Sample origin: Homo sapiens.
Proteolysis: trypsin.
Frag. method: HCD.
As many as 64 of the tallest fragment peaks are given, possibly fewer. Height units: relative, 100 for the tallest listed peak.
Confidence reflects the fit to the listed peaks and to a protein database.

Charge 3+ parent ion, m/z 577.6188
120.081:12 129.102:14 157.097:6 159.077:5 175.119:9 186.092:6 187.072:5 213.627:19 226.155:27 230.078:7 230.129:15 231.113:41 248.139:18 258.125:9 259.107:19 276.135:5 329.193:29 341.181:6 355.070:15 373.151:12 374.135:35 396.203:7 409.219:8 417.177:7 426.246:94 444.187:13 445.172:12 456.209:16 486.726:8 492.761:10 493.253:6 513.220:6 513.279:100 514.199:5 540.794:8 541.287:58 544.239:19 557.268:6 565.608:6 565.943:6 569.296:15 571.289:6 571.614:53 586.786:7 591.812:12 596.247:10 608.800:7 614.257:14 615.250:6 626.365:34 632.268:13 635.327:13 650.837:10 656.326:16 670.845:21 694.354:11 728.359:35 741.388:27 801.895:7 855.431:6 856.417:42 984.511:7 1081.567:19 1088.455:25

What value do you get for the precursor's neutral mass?
Applying (m/z − 1.00728) × 3 yields 1729.835 Da.

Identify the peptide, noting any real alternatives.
{"QFDASTPKN[Deamidated]DISPPGR": "very strong"}

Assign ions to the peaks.
175.119  y1+ +R
329.193  y3+ +PG
426.246  y4+ +P
213.627  y4++
513.279  y5+ +S
626.365  y6+ +I
741.388  y7+ +D
856.417  y8+ +N[Deamidated]
984.511  y9+ +K
492.761  y9++
1081.567  y10+ +P
541.287  y10++
591.812  y11++ +T
635.327  y12++ +S
670.845  y13++ +A
728.359  y14++ +D
801.895  y15++ +F
276.135  b2+ +QF
409.219  y4-NH3+
258.125  b2-H2O+
259.107  b2-NH3+
373.151  b3-H2O+
374.135  b3-NH3+
444.187  b4-H2O+
445.172  b4-NH3+
632.268  b6-H2O+
486.726  b9-H2O++
1088.455  b10-NH3+
544.239  b10-H2O++
248.139  a2+
571.614  precursor-H2O+++
159.077  internal AS
187.072  internal DA
226.155  internal PK
341.181  internal PKN[Deamidated]
456.209  internal PKN[Deamidated]D
569.296  internal PKN[Deamidated]DI
656.326  internal PKN[Deamidated]DIS
120.081  Imm-F